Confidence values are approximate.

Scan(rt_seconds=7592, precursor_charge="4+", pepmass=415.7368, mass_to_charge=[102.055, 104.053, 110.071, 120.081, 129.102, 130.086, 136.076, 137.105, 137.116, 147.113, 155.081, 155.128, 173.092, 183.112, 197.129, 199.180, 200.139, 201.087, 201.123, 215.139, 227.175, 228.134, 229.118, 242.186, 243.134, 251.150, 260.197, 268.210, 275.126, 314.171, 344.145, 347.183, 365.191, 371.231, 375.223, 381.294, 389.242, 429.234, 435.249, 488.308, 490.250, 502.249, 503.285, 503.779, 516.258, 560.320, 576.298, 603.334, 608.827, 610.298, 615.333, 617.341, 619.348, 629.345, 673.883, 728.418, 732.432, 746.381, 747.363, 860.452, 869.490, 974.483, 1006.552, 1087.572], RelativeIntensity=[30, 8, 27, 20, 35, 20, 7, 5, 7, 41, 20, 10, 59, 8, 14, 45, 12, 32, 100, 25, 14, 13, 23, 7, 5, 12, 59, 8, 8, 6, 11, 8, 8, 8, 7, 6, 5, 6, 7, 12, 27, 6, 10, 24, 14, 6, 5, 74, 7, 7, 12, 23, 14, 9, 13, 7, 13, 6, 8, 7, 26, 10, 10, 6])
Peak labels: {"y1": 147.113, "y2": 260.197, "y3": 389.242, "y4": 488.308, "y5": 619.348, "y6": 732.432, "y7": 869.490, "y7^2": 435.249, "y8": 1006.552, "y8^2": 503.779, "y9^2": 560.320, "y10^2": 617.341, "y11^2": 673.883, "b2": 201.087, "b3": 314.171, "y1-H2O": 129.102, "y1-NH3": 130.086, "y2-H2O": 242.186, "y3-H2O": 371.231, "y10-NH3^2": 608.827, "a2": 173.092, "int(NIH)": 365.191, "int(NIHH)": 502.249, "immonium E": 102.055, "immonium M": 104.053, "immonium H": 110.071}
Best hit: AELINIHHLMVELK
Estimated probability: 0.99
Modifications: none
Molecular formula: C75H126N20O20S
Calculated mass: 1658.9178 Da
Explained intensity: 46%
From protein: Vacuolar protein sorting-associated protein 52 homolog (VPS52, Q8N1B4)
Residues: 704-717
Taxon: Homo sapiens

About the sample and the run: In terms of species, the sample is from Homo sapiens. Digestion of the proteins employed trypsin. Fragmentation by HCD.